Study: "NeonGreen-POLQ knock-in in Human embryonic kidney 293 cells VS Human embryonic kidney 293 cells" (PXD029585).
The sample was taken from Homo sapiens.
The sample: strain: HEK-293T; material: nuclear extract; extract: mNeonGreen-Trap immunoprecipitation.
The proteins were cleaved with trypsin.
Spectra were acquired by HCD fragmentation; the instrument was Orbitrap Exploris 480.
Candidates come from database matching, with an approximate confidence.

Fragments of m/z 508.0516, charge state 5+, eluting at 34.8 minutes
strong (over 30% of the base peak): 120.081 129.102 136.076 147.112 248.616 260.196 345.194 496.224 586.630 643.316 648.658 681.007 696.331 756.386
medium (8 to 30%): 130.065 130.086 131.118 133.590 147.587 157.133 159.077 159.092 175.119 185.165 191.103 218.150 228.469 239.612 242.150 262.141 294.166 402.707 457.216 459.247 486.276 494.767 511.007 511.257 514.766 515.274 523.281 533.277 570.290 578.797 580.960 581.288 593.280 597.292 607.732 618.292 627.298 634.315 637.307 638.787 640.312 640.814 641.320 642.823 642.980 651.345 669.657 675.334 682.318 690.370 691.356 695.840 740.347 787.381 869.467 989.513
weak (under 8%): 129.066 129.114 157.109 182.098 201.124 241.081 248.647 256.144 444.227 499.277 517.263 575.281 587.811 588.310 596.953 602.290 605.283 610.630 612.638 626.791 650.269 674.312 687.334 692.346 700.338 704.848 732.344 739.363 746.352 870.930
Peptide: RHSDPWGRQDQQQLDRPFNR
How sure: 0.99
Competing matches: -
PTMs: none | Precursor mass error: -0.5 ppm | Bond coverage: 13 of 19 | From protein: PHD finger protein 3 (PHF3, Q92576) | Protein positions: 1896-1915 | Taxon: Homo sapiens | Neutral mass: 2535.222 Da | Residues the ladder does not order: R1-H2, G7-D10, P17-N19
What each peak is: 175.119: y1 +R, 533.277: y4 +PFN, 345.194: y5++ +R, 402.707: y6++ +D, 459.247: y7++ +L, 523.281: y8++ +Q, 651.345: y10++ +QQ, 586.630: y14+++, 648.658: y15+++ +W, 681.007: y16+++ +P, 294.166: b2 +RH, 147.587: b2++, 191.103: b3++ +S, 496.224: b4 +D, 248.616: b4++, 593.280: b5 +P, 618.292: b10++, 682.318: b11++ +Q, 746.352: b12++ +Q, 157.109: y1-H2O, 515.274: y4-H2O, 787.381: y6-NH3, 514.766: y8-NH3++, 578.797: y9-NH3++, 642.823: y10-NH3++, 700.338: y11-NH3++, 870.930: y14-NH3++, 182.098: b3-H2O++, 239.612: b4-H2O++, 129.114: a1, 242.150: QL internal, 457.216: GRQD internal, 740.347: PWGRQD internal, 120.081: F immonium, 159.092: W immonium